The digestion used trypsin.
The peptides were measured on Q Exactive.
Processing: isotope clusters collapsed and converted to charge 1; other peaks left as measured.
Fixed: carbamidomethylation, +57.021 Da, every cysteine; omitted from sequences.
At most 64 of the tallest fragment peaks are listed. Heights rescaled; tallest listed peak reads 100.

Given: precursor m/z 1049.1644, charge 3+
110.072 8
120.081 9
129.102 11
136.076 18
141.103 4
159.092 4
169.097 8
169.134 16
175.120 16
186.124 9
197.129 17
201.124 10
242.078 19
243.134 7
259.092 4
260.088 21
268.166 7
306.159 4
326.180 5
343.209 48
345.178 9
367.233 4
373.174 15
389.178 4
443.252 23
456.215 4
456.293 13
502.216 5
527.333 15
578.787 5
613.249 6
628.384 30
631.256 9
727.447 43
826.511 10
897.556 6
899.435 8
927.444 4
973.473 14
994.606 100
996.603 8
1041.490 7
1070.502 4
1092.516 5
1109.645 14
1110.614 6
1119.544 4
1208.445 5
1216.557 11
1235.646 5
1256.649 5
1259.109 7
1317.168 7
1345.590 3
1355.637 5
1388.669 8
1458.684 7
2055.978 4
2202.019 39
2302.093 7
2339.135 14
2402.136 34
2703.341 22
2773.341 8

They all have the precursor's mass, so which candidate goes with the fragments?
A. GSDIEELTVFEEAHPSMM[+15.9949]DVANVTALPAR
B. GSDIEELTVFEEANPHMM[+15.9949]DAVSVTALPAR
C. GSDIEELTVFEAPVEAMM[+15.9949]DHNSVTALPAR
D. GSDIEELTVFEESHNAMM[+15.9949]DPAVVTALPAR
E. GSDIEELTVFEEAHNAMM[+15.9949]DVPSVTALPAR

Pick D, GSDIEELTVFEESHNAMM[+15.9949]DPAVVTALPAR.

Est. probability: 85%
Close rivals: GSDIEELTVFEESHNAM[+15.9949]MDPAVVTALPAR (15%)
Identified fragments (best match): 175.120 y1, 343.209 y3, 456.293 y4, 527.333 y5, 628.384 y6, 727.447 y7, 826.511 y8, 897.556 y9, 994.606 y10, 1109.645 y11, 1256.649 y12, 2202.019 y20, 2402.136 y22, 2773.341 y25, 260.088 b3, 373.174 b4, 502.216 b5, 631.256 b6, 1345.590 b25^2+, 326.180 y3-17, 1092.516 y20-18^2+, 242.078 b3-18, 613.249 b6-18, 345.178 a4, 141.103 internal PA-28, 169.097 internal PA, 201.124 internal TV, 243.134 internal IE, 259.092 internal EE, 268.166 internal PAV, 367.233 internal PAVV, 443.252 internal ELTV, 110.072 H immonium, 120.081 F immonium